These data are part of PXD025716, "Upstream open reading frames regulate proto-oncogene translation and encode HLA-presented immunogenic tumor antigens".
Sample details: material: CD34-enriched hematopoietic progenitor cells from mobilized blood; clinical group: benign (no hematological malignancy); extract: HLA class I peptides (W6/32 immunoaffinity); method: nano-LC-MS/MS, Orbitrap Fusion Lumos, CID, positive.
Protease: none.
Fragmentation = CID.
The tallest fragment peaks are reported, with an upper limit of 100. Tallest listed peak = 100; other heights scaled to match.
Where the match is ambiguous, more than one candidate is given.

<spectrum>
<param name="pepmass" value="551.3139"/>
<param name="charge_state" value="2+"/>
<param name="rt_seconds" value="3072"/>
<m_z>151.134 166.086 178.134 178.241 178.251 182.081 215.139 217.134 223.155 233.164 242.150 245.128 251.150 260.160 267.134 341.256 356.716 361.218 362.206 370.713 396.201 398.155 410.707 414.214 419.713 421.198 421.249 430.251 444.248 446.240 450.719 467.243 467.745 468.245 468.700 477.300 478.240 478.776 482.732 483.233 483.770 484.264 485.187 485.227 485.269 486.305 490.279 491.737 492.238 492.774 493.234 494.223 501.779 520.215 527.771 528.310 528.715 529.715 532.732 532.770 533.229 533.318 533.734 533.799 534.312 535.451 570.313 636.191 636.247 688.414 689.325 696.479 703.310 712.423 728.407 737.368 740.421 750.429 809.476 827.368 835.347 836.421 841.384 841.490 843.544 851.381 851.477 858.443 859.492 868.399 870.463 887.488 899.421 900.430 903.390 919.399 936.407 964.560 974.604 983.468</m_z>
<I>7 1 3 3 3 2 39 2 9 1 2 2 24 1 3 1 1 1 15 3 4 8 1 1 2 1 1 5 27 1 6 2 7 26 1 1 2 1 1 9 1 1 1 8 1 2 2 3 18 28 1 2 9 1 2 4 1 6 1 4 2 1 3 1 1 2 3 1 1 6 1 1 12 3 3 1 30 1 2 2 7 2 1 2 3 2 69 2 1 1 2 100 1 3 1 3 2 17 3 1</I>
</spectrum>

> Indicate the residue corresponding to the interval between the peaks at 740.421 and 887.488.
Observed difference: 147.067. Matching residue: phenylalanine (F). Residue mass: 147.068.

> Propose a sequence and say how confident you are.
HLYRGIFPV
Estimated confidence: confident

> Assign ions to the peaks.
887.488 [b7] | 851.477 [y7] | 215.139 [y2] | 740.421 [b6] | 492.774 [b8++] | 444.248 [b7++] | 251.150 [b2] | 964.560 [y8] | 362.206 [y3] | 223.155 [a2] | 688.414 [y6] | 396.201 [b3-H2O] | 370.713 [b6++] | 570.313 [b4] | 712.423 [a6] | 245.128 [internal-FP] | 870.463 [b7-NH3] | 217.134 [internal-FP-CO] | 490.279 [internal-LYRG] | 859.492 [a7] | 414.214 [b3] | 484.264 [b8-NH3++] | 483.770 [b8-H2O++]

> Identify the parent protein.
Pyruvate kinase PKM (PKM, P14618), residues 464 to 472.

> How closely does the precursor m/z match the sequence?
That is an error of +0.1 ppm, since the calculated m/z is 551.3138.

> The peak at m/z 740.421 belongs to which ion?
m/z 740.421, ion b6, the first 6 residues (HLYRGI), charge 1+.